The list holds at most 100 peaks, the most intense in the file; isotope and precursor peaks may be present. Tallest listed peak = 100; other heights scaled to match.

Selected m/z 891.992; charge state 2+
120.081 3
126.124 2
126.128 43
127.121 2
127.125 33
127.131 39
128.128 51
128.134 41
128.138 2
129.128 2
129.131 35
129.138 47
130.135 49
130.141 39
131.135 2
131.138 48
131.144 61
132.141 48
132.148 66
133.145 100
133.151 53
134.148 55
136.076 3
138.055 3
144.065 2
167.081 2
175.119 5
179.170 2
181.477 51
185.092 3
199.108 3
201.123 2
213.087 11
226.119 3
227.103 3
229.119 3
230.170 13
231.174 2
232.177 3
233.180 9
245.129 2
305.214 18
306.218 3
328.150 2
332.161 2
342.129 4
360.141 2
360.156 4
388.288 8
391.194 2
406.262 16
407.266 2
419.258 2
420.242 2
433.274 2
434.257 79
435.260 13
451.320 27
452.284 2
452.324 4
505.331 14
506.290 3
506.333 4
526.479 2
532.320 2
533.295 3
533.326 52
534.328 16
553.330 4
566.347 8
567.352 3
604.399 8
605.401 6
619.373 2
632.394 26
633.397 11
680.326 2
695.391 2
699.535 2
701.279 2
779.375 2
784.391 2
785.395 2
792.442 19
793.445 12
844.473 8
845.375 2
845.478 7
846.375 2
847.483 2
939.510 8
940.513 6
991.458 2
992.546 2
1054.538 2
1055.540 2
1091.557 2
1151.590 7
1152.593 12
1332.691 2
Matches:
1. (tmtpro)-EVVPDFPEDK(tmtpro) (near certain)
Calculated mass: 1781.9697 Da
Explained intensity: 88%
Cleavages seen: 9 of 9
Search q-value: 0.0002
Organism: Mus musculus
Order taken from the database: none
Marked peaks: 133.145: reporter, 434.257: b1, 132.148: reporter, 131.144: reporter, 134.148: reporter, 133.151: reporter, 533.326: b2, 128.128: reporter, 130.135: reporter, 131.138: reporter, 132.141: reporter, 129.138: reporter, 126.128: reporter, 128.134: reporter, 127.131: reporter, 130.141: reporter, 129.131: reporter, 127.125: reporter, 451.320: y1, 632.394: b3, 792.442: y4, 305.214: intact tag, 534.328: b2 13C, 406.262: a1, 505.331: a2, 435.260: b1 13C, 793.445: y4 13C, 213.087: int(PD), 633.397: b3 13C, 939.510: y5, 604.399: a3, 566.347: y2, 844.473: b5, 1151.590: y7, 845.478: b5 13C, 940.513: y5 13C, 605.401: a3 13C, 452.324: y1 13C, 360.156: int(PDF), 506.333: a2 13C, 342.129: int(PED), 120.081: Imm-F, 227.103: int(PE), 185.092: int(PD-28), 306.218: intact tag 13C, 567.352: y2 13C, 199.108: int(PE-28), 695.391: y3, 701.279: int(PDFPED), 131.135: reporter, 127.121: reporter, 129.128: reporter, 128.138: reporter, 126.124: reporter, 1055.540: y6 13C, 1054.538: y6, 245.129: int(FP), 407.266: a1 13C

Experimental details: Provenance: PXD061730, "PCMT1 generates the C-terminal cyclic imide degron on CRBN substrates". Species listed for the study: Homo sapiens and Mus musculus. Sample details: run type: fraction series; material: hippocampus; tmt channels: wild type and Crbn knockout mice (4 each); fraction: 14. The proteins underwent trypsin digestion. The instrument was Orbitrap Eclipse, and the fragmentation method was HCD.